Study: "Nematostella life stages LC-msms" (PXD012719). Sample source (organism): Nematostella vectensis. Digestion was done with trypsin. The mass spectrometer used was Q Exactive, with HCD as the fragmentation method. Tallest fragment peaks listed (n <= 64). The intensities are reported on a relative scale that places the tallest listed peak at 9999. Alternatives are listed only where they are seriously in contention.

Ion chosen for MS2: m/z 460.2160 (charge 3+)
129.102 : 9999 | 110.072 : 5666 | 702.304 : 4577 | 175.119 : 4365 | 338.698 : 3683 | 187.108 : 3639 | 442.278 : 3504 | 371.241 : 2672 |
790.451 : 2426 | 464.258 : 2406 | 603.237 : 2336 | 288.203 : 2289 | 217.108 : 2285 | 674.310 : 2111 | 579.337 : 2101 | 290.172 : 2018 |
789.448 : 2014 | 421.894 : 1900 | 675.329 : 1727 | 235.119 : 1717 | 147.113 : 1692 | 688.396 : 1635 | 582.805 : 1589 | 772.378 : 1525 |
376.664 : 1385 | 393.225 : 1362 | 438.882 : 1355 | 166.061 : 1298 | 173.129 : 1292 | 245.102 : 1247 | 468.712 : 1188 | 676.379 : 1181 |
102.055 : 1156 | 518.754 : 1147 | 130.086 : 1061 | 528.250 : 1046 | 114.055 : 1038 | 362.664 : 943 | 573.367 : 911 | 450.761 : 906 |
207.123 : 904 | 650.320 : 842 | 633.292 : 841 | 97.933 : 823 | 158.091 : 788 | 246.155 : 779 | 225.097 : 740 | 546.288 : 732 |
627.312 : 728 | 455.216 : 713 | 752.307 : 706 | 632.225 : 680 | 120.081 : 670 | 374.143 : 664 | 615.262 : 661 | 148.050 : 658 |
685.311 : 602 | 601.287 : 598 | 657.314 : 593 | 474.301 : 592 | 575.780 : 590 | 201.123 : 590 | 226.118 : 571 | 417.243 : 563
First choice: [+42.0106]-ADKEEHVYM[+15.9949]AK
Match confidence: firm, 99%
Next best: -
PTMs: acetylation on the N-terminus and oxidation on M9
Share of listed intensity explained: 26%
Backbone bonds with an ion: 6 of 10
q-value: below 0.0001
From protein: 14-3-3 domain-containing protein (NEMVEDRAFT_v1g104509, A7S4S2)
Position in protein: 2-12
Species: Nematostella vectensis
Measured neutral mass: 1377.626 Da
Residues the ladder does not order: K3-E5, Y8-A10
Assignments: 102.055: immonium E | 110.072: immonium H | 114.055: b1 | 129.102: y1-H2O | 130.086: y1-NH3 | 147.113: y1 | 201.123: y2-NH3 | 376.664: b6 2+ | 438.882: precursor-CH4SO 3+ | 528.250: y4 | 575.780: y9 2+ | 615.262: b5 | 627.312: y5 | 633.292: y10 2+